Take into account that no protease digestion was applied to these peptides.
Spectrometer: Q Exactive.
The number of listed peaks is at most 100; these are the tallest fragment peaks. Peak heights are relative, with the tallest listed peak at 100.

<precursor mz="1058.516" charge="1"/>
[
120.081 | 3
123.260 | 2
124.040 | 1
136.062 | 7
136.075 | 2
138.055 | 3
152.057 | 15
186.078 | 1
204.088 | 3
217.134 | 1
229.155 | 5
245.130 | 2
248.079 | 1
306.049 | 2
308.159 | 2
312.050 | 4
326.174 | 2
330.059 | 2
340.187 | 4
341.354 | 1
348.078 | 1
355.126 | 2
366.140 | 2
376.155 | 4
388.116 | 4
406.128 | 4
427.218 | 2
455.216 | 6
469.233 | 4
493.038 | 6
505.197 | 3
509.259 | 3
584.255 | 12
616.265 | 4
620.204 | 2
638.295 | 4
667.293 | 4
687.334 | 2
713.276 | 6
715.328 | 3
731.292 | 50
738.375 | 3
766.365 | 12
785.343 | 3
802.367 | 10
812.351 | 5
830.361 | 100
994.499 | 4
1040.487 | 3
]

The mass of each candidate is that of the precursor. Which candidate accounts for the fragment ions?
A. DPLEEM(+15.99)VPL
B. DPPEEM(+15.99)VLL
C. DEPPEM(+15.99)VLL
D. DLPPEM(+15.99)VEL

Choice A, DPLEEM(+15.99)VPL. b and y ions that find a matching peak: 6 for A, 0 for B, 0 for C and 1 for D.

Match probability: 0.99
Assignments: 229.16 y2 | 326.17 b3 | 340.19 int(PLE) | 376.16 int(EM(+15.99)V) | 388.12 int(EEM(+15.99)-H2O) | 406.13 int(EEM(+15.99)) | 427.22 a4 | 455.22 b4 | 469.23 int(PLEE) | 505.20 int(EEM(+15.99)V) | 584.26 b5 | 616.27 int(PLEEM(+15.99)) | 667.29 b6-CH4SO | 713.28 b6-H2O | 715.33 y6-H2O | 731.29 b6 | 766.37 b7-CH4SO | 802.37 a7 | 812.35 b7-H2O | 830.36 b7 | 1040.49 p-H2O